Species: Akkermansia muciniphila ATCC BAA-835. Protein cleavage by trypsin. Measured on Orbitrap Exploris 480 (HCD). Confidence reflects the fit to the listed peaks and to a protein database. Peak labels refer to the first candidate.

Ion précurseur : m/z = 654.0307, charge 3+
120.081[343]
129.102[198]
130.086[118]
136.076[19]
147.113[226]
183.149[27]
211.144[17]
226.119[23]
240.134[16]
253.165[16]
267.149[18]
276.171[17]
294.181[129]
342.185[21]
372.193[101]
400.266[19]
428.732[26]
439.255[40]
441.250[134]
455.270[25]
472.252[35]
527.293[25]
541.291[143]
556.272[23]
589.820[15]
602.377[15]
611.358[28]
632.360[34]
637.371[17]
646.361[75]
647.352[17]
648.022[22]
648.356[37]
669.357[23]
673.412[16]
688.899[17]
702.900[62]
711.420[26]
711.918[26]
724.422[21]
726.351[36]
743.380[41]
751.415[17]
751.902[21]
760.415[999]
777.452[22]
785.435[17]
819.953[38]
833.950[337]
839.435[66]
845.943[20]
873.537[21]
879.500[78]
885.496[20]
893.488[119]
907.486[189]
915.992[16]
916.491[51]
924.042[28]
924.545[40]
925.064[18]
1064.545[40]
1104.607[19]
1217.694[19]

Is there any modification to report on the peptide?
No, nothing to report.

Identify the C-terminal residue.
Lysine [K].

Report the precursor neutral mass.
By the relation M = (m/z − 1.00728) × 3, M is 1959.070 Da.

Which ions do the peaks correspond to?
147.113 y1+, 294.181 y2+, 441.250 y3+, 556.272 y4+, 669.357 y5+, 879.500 y7+, 1104.607 y9+, 1217.694 y10+, 845.943 y14++, 472.252 b4+, 743.380 b6+, 372.193 b6++, 428.732 b7++, 541.291 b9++, 589.820 b10++, 646.361 b11++, 702.900 b12++, 760.415 b13++, 833.950 b14++, 907.486 b15++, 129.102 y1-H2O+, 130.086 y1-NH3+, 276.171 y2-H2O+, 253.165 b2-NH3+, 726.351 b6-NH3+, 839.435 b7-NH3+, 1064.545 b9-NH3+, 751.415 b13-H2O++, 751.902 b13-NH3++, 648.022 p-H2O+++, 648.356 p-NH3+++, 183.149 LP-CO internal, 211.144 LP internal, 226.119 PQ internal, 439.255 PILD internal, 120.081 immonium F

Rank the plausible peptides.
LRSDRDLPQPILDFFK [very high, 99%]